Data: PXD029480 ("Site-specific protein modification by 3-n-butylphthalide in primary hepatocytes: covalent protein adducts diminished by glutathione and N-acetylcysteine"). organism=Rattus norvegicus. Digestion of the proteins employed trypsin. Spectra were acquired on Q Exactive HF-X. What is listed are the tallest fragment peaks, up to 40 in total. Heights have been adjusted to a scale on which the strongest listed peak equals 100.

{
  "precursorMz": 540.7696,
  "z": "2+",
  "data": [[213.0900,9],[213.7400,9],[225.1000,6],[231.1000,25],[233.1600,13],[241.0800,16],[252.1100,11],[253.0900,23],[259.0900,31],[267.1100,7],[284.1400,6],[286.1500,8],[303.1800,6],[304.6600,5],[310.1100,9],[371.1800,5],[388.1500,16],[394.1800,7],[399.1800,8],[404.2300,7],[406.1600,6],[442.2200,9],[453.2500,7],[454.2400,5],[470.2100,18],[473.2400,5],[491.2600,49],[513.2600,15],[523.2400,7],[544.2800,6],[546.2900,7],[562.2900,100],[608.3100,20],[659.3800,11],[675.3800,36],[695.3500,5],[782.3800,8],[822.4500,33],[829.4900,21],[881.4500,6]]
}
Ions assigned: 303.18 is y2; 404.23 is y3; 491.26 is y4; 562.29 is y5; 675.38 is y6; 822.45 is y7; 259.09 is b2; 406.16 is b3; 286.15 is y2-NH3; 473.24 is y4-H2O; 544.28 is y5-H2O; 241.08 is b2-H2O; 388.15 is b3-H2O; 231.10 is a2
Top candidate: EEFLASTQR
Probability: 99%
Alternative assignments: none in contention
Modified residues: none
Chemical formula: C46H73N13O17
Theoretical neutral mass: 1079.5247 Da
Intensity explained: 57%
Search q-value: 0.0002
Protein match: Nucleobindin-1 (Nucb1, Q63083)
Protein's organism: Rattus norvegicus
Neutral mass: 1079.525 Da
Order not fixed by the main ion series: Q8-R9